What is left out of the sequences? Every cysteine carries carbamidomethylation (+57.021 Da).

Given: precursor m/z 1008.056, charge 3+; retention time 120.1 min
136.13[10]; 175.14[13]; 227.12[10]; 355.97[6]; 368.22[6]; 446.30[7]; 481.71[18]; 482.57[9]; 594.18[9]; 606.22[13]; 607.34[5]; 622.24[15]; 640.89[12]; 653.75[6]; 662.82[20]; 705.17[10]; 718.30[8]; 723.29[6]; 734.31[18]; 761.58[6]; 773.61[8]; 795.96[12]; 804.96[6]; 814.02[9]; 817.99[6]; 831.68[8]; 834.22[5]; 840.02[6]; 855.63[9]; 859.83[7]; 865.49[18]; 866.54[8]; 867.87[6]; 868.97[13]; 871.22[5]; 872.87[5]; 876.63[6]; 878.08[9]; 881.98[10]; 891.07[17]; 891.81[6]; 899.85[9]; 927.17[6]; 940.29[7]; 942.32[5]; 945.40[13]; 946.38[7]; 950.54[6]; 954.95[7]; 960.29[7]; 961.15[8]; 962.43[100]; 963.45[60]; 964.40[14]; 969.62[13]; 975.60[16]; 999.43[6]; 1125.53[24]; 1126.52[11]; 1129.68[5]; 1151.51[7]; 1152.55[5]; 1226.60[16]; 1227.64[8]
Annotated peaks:
- 175.14: y1+
- 446.30: y4+
- 606.22: y5+
- 734.31: y6+
- 865.49: y7+
- 962.43: y8+
- 481.71: y8++
- 1125.53: y9+
- 1226.60: y10+
- 945.40: y8-NH3+
- 999.43: y19-H3PO4++
- 662.82: b11-H3PO4++
- 814.02: b15-H3PO4++
- 899.85: b17-H3PO4++
- 136.13: imm. Y
- 607.34: y5+ isotope
- 866.54: y7+ isotope
- 946.38: y8-NH3+ isotope
- 963.45: y8+ isotope
- 1126.52: y9+ isotope
- 1227.64: y10+ isotope
Match: S(ph)DEEHTFET(ph)ADAGSSATYPMQCSALR selected as M+1 [20%]; S(ph)DEEHTFETADAGS(ph)SATYPMQCSALR selected as M+1 [20%]; S(ph)DEEHT(ph)FETADAGSSATYPMQCSALR selected as M+1 [15%]; S(ph)DEEHTFETADAGSS(ph)ATYPMQCSALR selected as M+1 [15%]; other [30%]
The peaks do not settle the modification site.

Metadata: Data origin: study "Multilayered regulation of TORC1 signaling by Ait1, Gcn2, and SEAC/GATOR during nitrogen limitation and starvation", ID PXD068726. Biological source: Saccharomyces cerevisiae. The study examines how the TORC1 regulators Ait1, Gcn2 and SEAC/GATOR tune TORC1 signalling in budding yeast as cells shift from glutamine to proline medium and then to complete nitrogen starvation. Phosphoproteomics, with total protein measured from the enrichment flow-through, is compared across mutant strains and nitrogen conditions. Proteins were subjected to digestion with trypsin. Instrument: Orbitrap Fusion Lumos. Fragment tolerance: 0.5 m/z.